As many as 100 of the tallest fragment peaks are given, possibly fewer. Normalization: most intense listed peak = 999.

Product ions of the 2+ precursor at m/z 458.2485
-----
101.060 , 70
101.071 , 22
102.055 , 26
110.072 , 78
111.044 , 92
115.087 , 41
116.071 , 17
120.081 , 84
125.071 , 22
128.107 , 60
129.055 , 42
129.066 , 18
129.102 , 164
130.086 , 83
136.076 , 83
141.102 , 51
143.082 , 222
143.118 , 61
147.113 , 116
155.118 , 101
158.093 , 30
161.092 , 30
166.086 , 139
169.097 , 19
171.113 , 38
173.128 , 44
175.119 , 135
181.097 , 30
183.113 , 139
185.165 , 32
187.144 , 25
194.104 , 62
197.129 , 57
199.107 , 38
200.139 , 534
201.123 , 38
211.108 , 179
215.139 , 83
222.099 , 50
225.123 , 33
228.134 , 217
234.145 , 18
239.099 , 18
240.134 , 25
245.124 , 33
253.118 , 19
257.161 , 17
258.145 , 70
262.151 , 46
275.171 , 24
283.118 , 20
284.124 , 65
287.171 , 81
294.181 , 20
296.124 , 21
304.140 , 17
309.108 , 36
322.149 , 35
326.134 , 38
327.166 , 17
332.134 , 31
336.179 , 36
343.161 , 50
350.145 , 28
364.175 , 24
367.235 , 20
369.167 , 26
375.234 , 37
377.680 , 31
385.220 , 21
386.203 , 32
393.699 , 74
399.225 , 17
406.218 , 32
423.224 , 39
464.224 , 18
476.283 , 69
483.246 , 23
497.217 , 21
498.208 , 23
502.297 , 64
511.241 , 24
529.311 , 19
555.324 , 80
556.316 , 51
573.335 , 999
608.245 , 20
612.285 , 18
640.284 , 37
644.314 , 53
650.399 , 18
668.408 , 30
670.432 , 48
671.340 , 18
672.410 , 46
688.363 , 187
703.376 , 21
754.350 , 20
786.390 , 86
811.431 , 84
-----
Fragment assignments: y(1) +R at 175.119, y(2) +S at 262.151, y(3) +I at 375.234, y(4) +T at 476.283, y(5) +P at 573.335, y(5) 2+ at 287.171, y(6) +D at 688.363, b(2) +NL at 228.134, b(3) +D at 343.161, y(1)-NH3 at 158.093, y(2)-NH3 at 245.124, y(5)-H2O at 555.324, y(6)-NH3 at 671.340, b(2)-NH3 at 211.108, b(3)-NH3 at 326.134, a(2) at 200.139, internal PT-CO at 171.113, internal IS-CO at 173.128, internal PT-H2O at 181.097, internal IS-H2O at 183.113, internal TI-CO at 187.144, internal TI-H2O at 197.129, internal PT at 199.107, internal IS at 201.123, internal TI at 215.139, internal PTIS at 399.225
Peptide call: NLDPTISR - 99%
Formula: C38H66N12O14 | Theoretical neutral mass: 914.4821 Da | Error: +0.3 ppm | Matched intensity: 49% | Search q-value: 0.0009 | Precursor neutral mass: 914.482 Da

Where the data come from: Sample species: Drosophila melanogaster. For digestion, trypsin was used. Measured on Q Exactive (HCD).